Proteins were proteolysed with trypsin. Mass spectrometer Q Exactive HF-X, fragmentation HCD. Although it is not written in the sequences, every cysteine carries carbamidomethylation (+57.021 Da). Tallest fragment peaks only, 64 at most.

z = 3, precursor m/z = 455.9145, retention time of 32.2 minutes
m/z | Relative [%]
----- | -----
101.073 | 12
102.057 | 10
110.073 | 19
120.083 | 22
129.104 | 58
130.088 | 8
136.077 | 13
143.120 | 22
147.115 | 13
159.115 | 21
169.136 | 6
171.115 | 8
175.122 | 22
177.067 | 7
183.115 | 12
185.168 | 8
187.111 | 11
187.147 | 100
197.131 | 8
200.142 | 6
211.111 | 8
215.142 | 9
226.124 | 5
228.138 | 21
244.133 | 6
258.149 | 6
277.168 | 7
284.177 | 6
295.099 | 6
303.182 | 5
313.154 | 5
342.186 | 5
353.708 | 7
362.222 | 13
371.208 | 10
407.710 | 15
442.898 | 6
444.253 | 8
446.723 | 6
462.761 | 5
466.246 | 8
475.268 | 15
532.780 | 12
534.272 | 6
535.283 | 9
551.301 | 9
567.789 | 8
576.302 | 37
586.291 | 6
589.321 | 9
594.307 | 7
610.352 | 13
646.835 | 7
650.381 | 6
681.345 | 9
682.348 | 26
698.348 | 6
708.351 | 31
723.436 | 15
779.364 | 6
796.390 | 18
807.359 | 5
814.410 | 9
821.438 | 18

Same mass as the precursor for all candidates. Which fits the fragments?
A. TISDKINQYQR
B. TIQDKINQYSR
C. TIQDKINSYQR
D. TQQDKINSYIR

The answer is A. b and y ions with a match: 10 for A, 3 for B, 5 for C and 1 for D.

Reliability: almost certain, 99%
Labelled peaks: Imm-Q = 101.073 | Imm-Y = 136.077 | y1 = 175.122 | a2 = 187.147 | b2-18 = 197.131 | b2 = 215.142 | y2 = 303.182 | ISDK internal = 444.253 | y3 = 466.246 | y7(2+) = 475.268 | y8(2+) = 532.780 | y9-17(2+) = 567.789 | y9(2+) = 576.302 | y4 = 594.307 | y5 = 708.351 | y6 = 821.438